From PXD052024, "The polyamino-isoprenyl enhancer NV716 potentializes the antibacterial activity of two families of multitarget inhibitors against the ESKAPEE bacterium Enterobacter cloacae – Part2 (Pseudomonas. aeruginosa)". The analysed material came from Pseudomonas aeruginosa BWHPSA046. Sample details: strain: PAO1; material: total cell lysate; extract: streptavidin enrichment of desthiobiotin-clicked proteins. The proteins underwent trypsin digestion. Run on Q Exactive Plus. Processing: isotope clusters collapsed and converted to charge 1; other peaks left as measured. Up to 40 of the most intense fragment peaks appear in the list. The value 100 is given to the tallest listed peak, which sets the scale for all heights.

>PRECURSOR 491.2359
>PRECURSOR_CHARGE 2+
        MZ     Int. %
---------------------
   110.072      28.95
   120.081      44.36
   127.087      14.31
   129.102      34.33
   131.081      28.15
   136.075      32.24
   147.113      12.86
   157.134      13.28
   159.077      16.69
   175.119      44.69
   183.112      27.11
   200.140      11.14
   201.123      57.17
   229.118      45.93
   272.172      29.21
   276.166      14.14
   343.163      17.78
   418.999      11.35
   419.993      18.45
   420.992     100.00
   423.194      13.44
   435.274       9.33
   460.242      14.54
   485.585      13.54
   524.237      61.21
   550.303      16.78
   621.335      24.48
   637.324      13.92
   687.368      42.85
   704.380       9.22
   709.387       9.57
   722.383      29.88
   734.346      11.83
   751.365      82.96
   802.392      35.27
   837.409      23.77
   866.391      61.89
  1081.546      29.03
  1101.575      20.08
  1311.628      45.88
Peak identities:
175.12,y1 +R
435.27,y3 +FL
550.30,y4 +D
621.34,y5 +A
722.38,y6 +T
837.41,y7 +D
120.08,F immonium
First choice: GSDTADFLR
Reliability: 0.99
Modifications: none | Formula: C41H64N12O16 | Precursor mass error: +0.9 ppm | Matched intensity: 16% | From protein: Triacylglycerol lipase (lip, P26876) | Protein's organism: Pseudomonas aeruginosa | Order taken from the database: G1-S2, F7-L8